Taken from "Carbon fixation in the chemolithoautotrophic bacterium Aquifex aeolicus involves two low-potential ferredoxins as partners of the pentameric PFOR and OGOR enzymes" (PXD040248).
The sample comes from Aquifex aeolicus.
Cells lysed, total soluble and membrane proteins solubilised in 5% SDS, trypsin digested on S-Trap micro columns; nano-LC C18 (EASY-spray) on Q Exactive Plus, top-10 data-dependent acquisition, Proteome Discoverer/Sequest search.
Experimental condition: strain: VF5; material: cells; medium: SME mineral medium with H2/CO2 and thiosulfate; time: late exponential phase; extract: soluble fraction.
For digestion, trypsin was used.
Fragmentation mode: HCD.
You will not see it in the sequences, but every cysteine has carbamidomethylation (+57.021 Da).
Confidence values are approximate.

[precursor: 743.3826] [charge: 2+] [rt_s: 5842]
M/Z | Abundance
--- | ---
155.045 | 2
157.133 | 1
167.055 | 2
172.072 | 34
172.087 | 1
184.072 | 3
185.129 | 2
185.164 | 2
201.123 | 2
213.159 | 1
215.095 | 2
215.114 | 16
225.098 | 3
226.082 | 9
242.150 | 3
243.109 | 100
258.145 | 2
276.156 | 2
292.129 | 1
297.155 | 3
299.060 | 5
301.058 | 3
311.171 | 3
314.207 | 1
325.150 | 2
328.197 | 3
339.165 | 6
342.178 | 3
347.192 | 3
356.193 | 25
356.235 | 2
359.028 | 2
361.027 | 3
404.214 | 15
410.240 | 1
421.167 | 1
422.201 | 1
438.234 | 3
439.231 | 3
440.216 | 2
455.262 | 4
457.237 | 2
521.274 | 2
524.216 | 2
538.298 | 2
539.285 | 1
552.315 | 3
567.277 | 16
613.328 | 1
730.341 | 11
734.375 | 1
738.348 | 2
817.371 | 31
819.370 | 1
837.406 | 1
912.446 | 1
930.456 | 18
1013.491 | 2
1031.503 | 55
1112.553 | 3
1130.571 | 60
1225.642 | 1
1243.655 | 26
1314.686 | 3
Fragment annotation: y2 (276.156), y3 (347.192), y4 (404.214), y5 (567.277), y6 (730.341), y7 (817.371), y8 (930.456), y9 (1031.503), y10 (1130.571), y11 (1243.655), y12 (1314.686), b2 (172.072), b3 (243.109), b4 (356.193), b5 (455.262), y2-H2O (258.145), y8-H2O (912.446), y9-H2O (1013.491), y10-H2O (1112.553), y11-H2O (1225.642), y11-H2O++ (613.328), b2-NH3 (155.045), b3-H2O (225.098), b3-NH3 (226.082), b4-NH3 (339.165), b5-NH3 (438.234), b6-H2O (538.298), b6-NH3 (539.285), a3 (215.114), a4 (328.197), prec-H2O++ (734.375), int(AI-CO) (157.133), int(AI) (185.129), int(IV-CO) (185.164), int(VT) (201.123), int(IV) (213.159), int(GAI) (242.150), int(YGA) (292.129), int(IVT) (314.207)
Putative IDs: {"NGAIVTLSYYGAEK": "almost certain"}
Mods: none
Molecular formula: C67H104N16O22
Calculated mass: 1484.7511 Da
Intensity explained: 90%
Cleavages seen: 11 of 13
From protein: Enoyl-[acyl-carrier-protein] reductase [NADH] FabI (fabI, O67505)
Position in protein: 138-151
Organism: Aquifex aeolicus
Observed mass: 1484.751 Da